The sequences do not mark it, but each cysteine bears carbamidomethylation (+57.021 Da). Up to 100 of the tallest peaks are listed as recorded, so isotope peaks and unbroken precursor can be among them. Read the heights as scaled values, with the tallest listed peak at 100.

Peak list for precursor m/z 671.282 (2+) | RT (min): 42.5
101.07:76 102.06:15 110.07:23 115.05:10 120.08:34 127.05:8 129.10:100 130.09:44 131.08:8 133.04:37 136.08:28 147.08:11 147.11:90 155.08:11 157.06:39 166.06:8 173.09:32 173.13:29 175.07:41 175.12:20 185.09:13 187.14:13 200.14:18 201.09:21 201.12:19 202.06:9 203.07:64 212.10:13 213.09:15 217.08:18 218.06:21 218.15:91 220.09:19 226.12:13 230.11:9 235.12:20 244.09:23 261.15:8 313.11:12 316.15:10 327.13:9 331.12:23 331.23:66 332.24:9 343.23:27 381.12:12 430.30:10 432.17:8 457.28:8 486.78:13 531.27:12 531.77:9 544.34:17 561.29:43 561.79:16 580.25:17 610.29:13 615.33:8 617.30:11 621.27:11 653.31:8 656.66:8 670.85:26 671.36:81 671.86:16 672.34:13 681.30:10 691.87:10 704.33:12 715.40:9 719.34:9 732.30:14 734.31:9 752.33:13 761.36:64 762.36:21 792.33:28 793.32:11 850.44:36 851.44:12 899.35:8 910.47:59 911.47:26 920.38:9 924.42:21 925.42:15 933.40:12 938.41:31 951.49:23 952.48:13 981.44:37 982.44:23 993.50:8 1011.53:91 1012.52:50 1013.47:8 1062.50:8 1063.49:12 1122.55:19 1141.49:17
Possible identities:
1. AECGYGSCNPVK	confident
Modifications: only the fixed ones | Formula: C54H84N16O20S2 | Intensity explained: 25% | Bond coverage: 9 of 11 | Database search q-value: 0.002 | Measured neutral mass: 1340.549 Da | Peptide ends: one end was not made by the enzyme | Order taken from the database: A1-E2, P10-V11
Marked peaks:
102.06  E immonium
129.10  y1-H2O
130.09  y1-NH3
133.04  C(cam) immonium
136.08  Y immonium
147.11  y1
173.09  a2
201.09  b2
343.23  y3
457.28  y4
617.30  y5
704.33  y6
761.36  y7
762.36  y7 13C
924.42  y8
925.42  y8 13C
981.44  y9

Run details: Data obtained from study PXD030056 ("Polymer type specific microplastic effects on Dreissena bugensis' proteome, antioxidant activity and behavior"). Sample: Dreissena rostriformis bugensis. Sample conditions: material: digestive gland. enzyme=trypsin. These spectra were measured on Q Exactive HF-X.